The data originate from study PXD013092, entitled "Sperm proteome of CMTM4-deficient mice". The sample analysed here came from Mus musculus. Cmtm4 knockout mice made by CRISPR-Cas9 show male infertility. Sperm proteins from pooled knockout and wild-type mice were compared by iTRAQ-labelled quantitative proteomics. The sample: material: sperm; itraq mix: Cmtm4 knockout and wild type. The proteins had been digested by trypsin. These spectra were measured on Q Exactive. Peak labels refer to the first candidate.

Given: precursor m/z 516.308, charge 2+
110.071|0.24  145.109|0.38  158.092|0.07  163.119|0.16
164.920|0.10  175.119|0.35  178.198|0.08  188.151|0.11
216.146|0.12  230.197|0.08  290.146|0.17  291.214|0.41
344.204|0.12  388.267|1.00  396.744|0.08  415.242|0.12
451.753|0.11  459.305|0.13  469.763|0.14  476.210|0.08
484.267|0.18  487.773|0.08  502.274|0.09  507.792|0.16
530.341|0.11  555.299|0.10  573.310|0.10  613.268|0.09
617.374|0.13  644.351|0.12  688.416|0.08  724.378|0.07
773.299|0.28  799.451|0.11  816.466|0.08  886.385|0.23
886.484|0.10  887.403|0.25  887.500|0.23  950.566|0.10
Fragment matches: cleaved tag 145.11, a1 188.15, b1 216.15, y1 291.21, b2 344.20, b3 415.24, y3 459.31, b4-H2O 484.27, b4 502.27, prec-NH3^2 507.79, y4 530.34, b5-H2O 555.30, b5 573.31, y5 617.37, y6 688.42, b7-NH3 724.38, y7 816.47
Shortlist:
  [iTRAQ4plex]-AQASAPAK[iTRAQ4plex], probability 40%
  [iTRAQ4plex]-AQSAAPAK[iTRAQ4plex], probability 35%
The order of two neighbouring residues is in doubt.
Neutral mass: 1030.601 Da